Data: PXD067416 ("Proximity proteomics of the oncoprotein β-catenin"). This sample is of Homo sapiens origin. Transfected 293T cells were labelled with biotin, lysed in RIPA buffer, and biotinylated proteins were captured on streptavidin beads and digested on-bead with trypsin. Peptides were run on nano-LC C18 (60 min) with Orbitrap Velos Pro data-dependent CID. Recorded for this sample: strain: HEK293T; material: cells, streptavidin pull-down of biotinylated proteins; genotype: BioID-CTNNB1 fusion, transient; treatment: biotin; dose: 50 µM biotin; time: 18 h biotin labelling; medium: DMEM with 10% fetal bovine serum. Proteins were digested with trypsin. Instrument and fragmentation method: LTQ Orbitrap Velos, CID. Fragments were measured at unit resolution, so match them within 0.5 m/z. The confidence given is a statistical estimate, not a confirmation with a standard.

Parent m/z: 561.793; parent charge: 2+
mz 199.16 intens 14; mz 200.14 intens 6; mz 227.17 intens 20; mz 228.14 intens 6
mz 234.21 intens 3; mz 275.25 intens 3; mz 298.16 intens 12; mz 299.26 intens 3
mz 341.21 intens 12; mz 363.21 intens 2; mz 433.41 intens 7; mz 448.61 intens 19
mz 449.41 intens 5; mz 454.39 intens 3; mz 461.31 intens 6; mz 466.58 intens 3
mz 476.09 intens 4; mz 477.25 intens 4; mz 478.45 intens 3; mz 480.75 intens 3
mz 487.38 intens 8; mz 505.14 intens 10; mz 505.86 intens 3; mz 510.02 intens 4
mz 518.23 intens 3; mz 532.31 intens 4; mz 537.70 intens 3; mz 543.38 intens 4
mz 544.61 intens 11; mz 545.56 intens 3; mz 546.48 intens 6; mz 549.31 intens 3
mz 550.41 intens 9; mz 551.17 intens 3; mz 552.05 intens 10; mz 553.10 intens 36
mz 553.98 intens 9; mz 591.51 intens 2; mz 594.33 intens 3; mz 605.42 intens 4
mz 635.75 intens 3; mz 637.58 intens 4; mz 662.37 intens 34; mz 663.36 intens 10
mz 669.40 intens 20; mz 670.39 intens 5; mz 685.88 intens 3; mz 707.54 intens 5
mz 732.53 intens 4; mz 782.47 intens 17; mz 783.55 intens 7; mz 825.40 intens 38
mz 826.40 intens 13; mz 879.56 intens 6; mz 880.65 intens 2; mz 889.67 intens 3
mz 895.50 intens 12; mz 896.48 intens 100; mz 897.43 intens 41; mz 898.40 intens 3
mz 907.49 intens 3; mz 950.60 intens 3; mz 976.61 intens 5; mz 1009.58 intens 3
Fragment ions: 896.48 (y8), 897.43 (y8 M+1), 825.40 (y7), 553.10 (precursor-H2O++), 662.37 (y6), 227.17 (b2), 448.61 (y8++), 199.16 (a2), 826.40 (y7 M+1), 298.16 (b3), 505.14 (y9++), 663.36 (y6 M+1), 461.31 (b4), 976.61 (b9), 605.42 (y5), 234.21 (y2), 1009.58 (y9), 518.23 (b5), 363.21 (y3)
Possible sequences:
* ILAYGNQESK, 75%
* LLAYGNQESK, 25%
Leucine and isoleucine cannot be told apart here.
Measured neutral mass: 1121.571 Da